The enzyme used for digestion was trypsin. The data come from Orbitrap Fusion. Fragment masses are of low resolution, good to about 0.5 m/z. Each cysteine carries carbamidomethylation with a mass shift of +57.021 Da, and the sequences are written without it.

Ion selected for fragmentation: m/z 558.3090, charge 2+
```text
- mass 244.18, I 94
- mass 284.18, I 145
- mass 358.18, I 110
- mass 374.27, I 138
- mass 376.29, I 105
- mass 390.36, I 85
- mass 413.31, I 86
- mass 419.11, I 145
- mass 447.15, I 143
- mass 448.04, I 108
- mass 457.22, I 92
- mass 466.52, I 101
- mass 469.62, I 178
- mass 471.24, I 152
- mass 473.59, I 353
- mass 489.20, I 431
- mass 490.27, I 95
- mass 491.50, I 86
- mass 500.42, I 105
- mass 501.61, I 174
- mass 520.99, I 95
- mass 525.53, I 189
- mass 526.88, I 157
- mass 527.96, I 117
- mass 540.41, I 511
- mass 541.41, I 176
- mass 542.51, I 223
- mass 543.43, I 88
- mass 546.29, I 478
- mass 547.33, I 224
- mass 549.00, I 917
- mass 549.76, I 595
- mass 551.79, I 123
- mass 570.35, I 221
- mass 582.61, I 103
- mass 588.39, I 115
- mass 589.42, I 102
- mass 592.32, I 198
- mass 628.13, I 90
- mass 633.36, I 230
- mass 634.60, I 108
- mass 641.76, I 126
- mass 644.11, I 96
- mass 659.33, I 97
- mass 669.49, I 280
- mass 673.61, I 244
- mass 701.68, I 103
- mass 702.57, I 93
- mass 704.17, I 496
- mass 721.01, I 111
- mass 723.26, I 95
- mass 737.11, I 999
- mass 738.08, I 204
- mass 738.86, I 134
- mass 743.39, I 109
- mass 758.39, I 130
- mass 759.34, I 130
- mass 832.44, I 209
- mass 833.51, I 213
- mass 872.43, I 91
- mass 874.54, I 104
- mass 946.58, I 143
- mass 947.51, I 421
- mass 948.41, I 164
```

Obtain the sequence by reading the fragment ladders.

For the precursor at m/z 558.3090 in charge state 2+, the neutral mass is 1114.603 Da.

y ladder, read from the C-terminal end, beginning with water plus a proton (19.018):
y2 244.18: +225.16 = a gap consistent with K/Q + P
y3 358.18: +114.00 = N
y4 471.24: +113.06 = L/I
y5 570.35: +99.11 = V
y6 669.49: +99.14 = V
y7 832.44: +162.95 = Y
y8 947.51: +115.07 = D
From the last y ion to the intact peptide (MH+): 168.10 = a gap consistent with A + P

Take a proton (1.007) as the start and read the b series from the N-terminus:
b? 284.18: +283.17 = a gap consistent with P + W
b? 447.15: +162.97 = Y
b? 546.29: +99.14 = V
b? 758.39: +212.10 = a gap consistent with D + P, or L/I + V
b? 872.43: +114.04 = N
MH+ - H2O - last b ion: 225.17 = a gap consistent with K/Q + P

These steps get as far as [168.10 Da]DYVVLN[225.16 Da], leaving the gaps open. Each L may be isoleucine.

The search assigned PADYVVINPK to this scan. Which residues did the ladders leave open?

PA weighs 168.090, for the gap of 168.10.
PK weighs 225.148, for the gap of 225.16.
The peptide's calculated mass is 1114.602 Da.

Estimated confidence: 99%
Peak labels:
244.18 → y2
284.18 → b3
358.18 → y3
447.15 → b4
471.24 → y4
546.29 → b5
547.33 → b5 13C
549.00 → prec-H2O++
570.35 → y5
669.49 → y6
758.39 → b7
832.44 → y7
872.43 → b8
947.51 → y8
948.41 → y8 13C